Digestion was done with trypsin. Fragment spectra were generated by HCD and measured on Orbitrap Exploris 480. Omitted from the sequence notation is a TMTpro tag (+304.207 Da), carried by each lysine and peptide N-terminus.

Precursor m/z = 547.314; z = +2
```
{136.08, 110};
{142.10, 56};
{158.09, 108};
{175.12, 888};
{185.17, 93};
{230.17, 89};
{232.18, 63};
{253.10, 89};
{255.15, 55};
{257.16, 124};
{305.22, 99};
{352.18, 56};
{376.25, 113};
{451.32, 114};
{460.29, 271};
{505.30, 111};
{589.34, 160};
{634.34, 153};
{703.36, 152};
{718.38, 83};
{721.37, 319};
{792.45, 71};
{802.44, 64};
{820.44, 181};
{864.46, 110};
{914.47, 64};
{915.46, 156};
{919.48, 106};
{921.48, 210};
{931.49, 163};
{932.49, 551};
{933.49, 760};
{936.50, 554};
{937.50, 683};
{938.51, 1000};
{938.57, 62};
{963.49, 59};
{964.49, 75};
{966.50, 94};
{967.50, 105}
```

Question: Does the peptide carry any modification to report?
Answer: No, none to report.

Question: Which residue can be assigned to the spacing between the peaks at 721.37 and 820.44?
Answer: A difference of 99.07 is observed; it matches valine (V), residue mass 99.07.

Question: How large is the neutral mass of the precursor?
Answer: Neutral mass: 1092.613 Da; formula: (m/z − 1.00728) × 2.

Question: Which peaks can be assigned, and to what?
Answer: 158.09 is y1-NH3, 175.12 is y1, 257.16 is y2-NH3, 305.22 is tag ion, 376.25 is b1, 460.29 is y4, 505.30 is b2, 589.34 is y5, 634.34 is b3, 703.36 is b4-H2O, 718.38 is y6, 721.37 is b4, 792.45 is a5, 802.44 is b5-H2O, 820.44 is b5

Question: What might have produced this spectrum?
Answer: AEESVVR (99%)

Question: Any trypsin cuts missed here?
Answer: No.